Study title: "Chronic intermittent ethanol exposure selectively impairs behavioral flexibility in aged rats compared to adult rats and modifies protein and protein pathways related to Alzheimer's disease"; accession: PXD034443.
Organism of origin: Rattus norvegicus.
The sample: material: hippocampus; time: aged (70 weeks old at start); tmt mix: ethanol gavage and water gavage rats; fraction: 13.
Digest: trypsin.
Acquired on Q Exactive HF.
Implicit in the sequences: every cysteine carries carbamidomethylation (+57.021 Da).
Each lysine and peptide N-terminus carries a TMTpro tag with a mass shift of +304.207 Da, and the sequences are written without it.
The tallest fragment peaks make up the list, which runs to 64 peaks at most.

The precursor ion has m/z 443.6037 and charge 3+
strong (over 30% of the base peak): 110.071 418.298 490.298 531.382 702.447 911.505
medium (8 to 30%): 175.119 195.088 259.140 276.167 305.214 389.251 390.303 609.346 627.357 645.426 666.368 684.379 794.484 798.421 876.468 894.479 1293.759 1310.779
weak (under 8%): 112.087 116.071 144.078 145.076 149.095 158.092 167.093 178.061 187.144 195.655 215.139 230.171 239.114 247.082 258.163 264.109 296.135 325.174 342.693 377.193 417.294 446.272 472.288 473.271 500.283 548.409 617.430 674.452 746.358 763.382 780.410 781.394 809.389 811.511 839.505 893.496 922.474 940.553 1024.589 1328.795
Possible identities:
1. ILNGHTLTR 0.99
Modified residues: only the fixed ones; Calculated mass: 1327.7897 Da; Error: -0.3 ppm; Intensity explained: 84%; Bonds covered: 8 of 8; Protein's organism: Rattus norvegicus; Order taken from the database: none
Fragment matches: 110.071 [immonium H]; 112.087 [immonium R-NH3]; 158.092 [y1-NH3]; 167.093 [GH-CO internal]; 175.119 [y1]; 187.144 [TL-CO internal]; 195.088 [GH internal]; 215.139 [TL internal]; 239.114 [HT internal]; 259.140 [y2-NH3]; 276.167 [y2]; 296.135 [GHT internal]; 305.214 [intact tag]; 342.693 [y6²⁺]; 389.251 [y3]; 390.303 [a1]; 418.298 [b1]; 472.288 [y4-H2O]; 473.271 [y4-NH3]; 490.298 [y4]; 531.382 [b2]; 609.346 [y5-H2O]; 617.430 [a3]; 627.357 [y5]; 645.426 [b3]; 666.368 [y6-H2O]; 674.452 [a4]; 684.379 [y6]; 702.447 [b4]; 780.410 [y7-H2O]; 781.394 [y7-NH3]; 798.421 [y7]; 811.511 [a5]; 839.505 [b5]; 893.496 [y8-H2O]; 894.479 [y8-NH3]; 911.505 [y8]; 940.553 [b6]; 1328.795 [parent]